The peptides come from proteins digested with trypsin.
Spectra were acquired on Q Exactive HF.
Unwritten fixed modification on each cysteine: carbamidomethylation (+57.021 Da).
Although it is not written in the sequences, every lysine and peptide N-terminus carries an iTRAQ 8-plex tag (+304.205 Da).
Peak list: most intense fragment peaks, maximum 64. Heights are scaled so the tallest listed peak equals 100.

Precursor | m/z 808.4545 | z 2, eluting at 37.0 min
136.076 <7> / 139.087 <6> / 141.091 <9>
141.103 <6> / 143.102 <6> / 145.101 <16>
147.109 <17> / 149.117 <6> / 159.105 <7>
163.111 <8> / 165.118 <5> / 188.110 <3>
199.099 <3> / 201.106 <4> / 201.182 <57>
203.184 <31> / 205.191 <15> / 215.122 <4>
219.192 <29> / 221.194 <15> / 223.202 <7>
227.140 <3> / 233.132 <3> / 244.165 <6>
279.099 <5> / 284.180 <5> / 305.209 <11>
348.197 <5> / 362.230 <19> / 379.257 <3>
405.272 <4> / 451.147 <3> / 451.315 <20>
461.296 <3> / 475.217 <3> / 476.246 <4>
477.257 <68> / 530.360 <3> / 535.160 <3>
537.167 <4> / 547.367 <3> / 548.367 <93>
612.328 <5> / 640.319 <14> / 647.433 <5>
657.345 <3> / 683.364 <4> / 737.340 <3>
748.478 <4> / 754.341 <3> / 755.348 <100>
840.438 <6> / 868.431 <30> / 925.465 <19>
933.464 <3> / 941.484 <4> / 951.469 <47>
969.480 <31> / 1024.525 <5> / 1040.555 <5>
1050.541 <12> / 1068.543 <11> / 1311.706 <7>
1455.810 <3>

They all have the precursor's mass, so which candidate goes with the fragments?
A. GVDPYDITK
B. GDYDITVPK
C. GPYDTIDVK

B: GDYDITVPK.

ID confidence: very strong, 99%
Interpreted peaks:
y1: 451.315
y2: 548.367
y3: 647.433
y4: 748.478
b1: 362.230
b2: 477.257
b3: 640.319
b4: 755.348
b5: 868.431
b6: 969.480
b7: 1068.543
y2-H2O: 530.360
b4-H2O: 737.340
b6-H2O: 951.469
b7-H2O: 1050.541
a3: 612.328
a5: 840.438
a6: 941.484
a7: 1040.555
imm. Y: 136.076
whole tag: 305.209